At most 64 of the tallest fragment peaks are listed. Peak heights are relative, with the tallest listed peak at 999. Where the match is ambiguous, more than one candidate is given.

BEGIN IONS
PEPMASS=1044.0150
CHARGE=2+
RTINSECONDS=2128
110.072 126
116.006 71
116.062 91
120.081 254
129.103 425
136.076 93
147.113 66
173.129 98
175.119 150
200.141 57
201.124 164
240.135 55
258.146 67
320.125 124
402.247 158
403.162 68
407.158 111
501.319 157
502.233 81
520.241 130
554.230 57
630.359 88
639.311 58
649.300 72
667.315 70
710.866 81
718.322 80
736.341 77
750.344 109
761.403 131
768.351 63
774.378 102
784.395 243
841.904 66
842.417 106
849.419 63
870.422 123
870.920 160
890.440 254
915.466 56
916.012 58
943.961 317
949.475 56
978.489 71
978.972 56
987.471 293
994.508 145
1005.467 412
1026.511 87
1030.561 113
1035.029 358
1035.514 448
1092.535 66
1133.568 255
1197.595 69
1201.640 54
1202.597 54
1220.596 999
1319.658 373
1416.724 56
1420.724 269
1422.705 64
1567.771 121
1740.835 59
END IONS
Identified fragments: 175.119 -> y1, 402.247 -> y3, 501.319 -> y4, 630.359 -> y5, 761.403 -> y6, 890.440 -> y7, 1005.467 -> y8, 1133.568 -> y9, 1220.596 -> y10, 1319.658 -> y11, 1420.724 -> y12, 710.866 -> y12^2+, 1567.771 -> y13, 784.395 -> y13^2+, 841.904 -> y14^2+, 870.422 -> y15^2+, 943.961 -> y16^2+, 987.471 -> y17^2+, 201.124 -> b2, 520.241 -> b5, 667.315 -> b6, 768.351 -> b7, 1197.595 -> b11, 1202.597 -> y10-H2O, 978.972 -> y17-NH3^2+, 502.233 -> b5-H2O, 649.300 -> b6-H2O, 750.344 -> b7-H2O, 849.419 -> b8-H2O, 173.129 -> a2, 639.311 -> a6, 1035.514 -> precursor-NH3^2+, 320.125 -> int. FGD, 407.158 -> int. SFGD, 120.081 -> F immonium, 870.920 -> y15^2+ isotope
Call: ISFGDFTVSKDEMEVNIR (99%)
Modified residues: none
Calculated mass: 2086.0041 Da
Share of listed intensity explained: 71%
Bonds covered: 16 of 17
Taxon: Methanococcus maripaludis

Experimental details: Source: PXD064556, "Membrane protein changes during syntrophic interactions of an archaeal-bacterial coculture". Organisms in this study: Nitratidesulfovibrio vulgaris str. Hildenborough and Methanococcus maripaludis S2. The sample: treatment: monoculture; material: whole cells; medium: CCMA medium, anaerobic, 37 °C; time: stationary phase. The enzyme used for digestion was trypsin. Instrument = Orbitrap Exploris 480; fragmentation = HCD.